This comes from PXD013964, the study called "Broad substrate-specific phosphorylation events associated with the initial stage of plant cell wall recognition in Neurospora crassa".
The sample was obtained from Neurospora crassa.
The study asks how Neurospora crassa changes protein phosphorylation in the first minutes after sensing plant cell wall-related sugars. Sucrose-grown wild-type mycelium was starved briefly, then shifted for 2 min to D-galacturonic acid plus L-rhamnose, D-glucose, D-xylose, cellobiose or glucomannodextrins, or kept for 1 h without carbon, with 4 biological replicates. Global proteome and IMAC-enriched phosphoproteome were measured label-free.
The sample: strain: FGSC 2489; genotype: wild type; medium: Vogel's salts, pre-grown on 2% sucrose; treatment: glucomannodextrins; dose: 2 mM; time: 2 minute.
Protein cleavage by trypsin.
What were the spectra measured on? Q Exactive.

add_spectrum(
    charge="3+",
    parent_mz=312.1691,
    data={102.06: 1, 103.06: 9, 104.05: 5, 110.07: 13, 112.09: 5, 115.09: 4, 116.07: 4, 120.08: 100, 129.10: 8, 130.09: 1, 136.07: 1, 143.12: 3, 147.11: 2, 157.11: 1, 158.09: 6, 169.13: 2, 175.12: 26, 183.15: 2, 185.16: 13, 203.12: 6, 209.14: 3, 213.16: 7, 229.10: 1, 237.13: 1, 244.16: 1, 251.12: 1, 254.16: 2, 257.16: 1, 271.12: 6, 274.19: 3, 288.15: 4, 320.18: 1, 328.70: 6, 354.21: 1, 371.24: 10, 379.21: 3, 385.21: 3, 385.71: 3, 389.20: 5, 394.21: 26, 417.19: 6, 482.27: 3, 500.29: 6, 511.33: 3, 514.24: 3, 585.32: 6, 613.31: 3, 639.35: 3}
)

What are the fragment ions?
175.12 y1+ | 274.19 y2+ | 371.24 y3+ | 500.29 y4+ | 328.70 y5++ | 394.21 y6++ | 157.11 y1-H2O+ | 158.09 y1-NH3+ | 257.16 y2-NH3+ | 354.21 y3-NH3+ | 482.27 y4-H2O+ | 639.35 y5-NH3+ | 320.18 y5-NH3++ | 385.21 y6-H2O++ | 385.71 y6-NH3++ | 251.12 a2+ | 288.15 int MR | 417.19 int MRE | 514.24 int MREP | 102.06 imm. E | 104.05 imm. M | 112.09 imm. R-NH3 | 120.08 imm. F

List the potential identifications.
1. FMREPVR [99%]

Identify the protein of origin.
ATP-dependent RNA helicase eIF4A (tif-1, Q7RV88), residues 218 to 224.

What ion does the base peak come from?
The ion imm. F gives the peak at m/z 120.08; it corresponds to the immonium ion of phenylalanine.

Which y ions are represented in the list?
y1, y2, y3, y4, y5 and y6.